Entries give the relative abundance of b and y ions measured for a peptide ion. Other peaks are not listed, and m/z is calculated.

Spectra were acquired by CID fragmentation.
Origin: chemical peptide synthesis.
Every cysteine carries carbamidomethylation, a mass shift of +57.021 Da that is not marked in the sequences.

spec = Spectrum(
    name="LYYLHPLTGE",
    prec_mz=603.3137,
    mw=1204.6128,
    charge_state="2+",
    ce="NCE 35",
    peaks=[(205.082, 53, "y2"), (277.155, 226, "b2"), (306.130, 53, "y3"), (327.166, 13, "y6(2+)"), (419.214, 40, "y4"), (440.218, 133, "b3"), (465.240, 53, "y8(2+)"), (501.276, 40, "b8(2+)"), (516.266, 360, "y5"), (529.787, 53, "b9(2+)"), (546.772, 53, "y9(2+)"), (553.302, 93, "b4"), (653.325, 173, "y6"), (690.361, 333, "b5"), (766.409, 253, "y7"), (900.498, 173, "b7"), (929.473, 999, "y8"), (1001.545, 146, "b8"), (1058.567, 80, "b9"), (1092.536, 67, "y9")]
)

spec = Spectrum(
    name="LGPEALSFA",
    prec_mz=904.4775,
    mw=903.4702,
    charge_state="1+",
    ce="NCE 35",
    peaks=[(324.155, 13, "y3"), (397.208, 126, "b4"), (437.239, 25, "y4"), (468.245, 354, "b5"), (508.277, 63, "y5"), (581.329, 759, "b6"), (668.361, 455, "b7"), (734.372, 303, "y7"), (791.393, 38, "y8"), (815.430, 999, "b8")]
)

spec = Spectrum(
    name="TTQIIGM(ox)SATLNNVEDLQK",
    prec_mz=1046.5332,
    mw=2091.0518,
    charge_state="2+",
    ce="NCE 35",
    peaks=[(331.161, 40, "b3"), (388.255, 70, "y3"), (444.245, 160, "b4"), (503.282, 190, "y4"), (557.329, 170, "b5"), (614.351, 70, "b6"), (632.325, 250, "y5"), (731.393, 130, "y6"), (761.386, 130, "b7"), (768.372, 20, "y14(2+)"), (824.914, 60, "y15(2+)"), (845.436, 230, "y7"), (848.418, 70, "b8"), (881.456, 80, "y16(2+)"), (919.455, 150, "b9"), (945.485, 230, "y17(2+)"), (959.479, 999, "y8"), (996.009, 10, "y18(2+)"), (1020.503, 190, "b10"), (1072.563, 340, "y9"), (1133.587, 300, "b11"), (1173.611, 629, "y10"), (1244.648, 270, "y11"), (1247.630, 80, "b12"), (1331.680, 400, "y12"), (1361.673, 50, "b13"), (1460.741, 200, "b14"), (1478.716, 140, "y13"), (1535.737, 809, "y14"), (1589.784, 110, "b15"), (1648.821, 200, "y15"), (1704.811, 50, "b16"), (1761.905, 40, "y16"), (1817.895, 90, "b17"), (1945.953, 60, "b18")]
)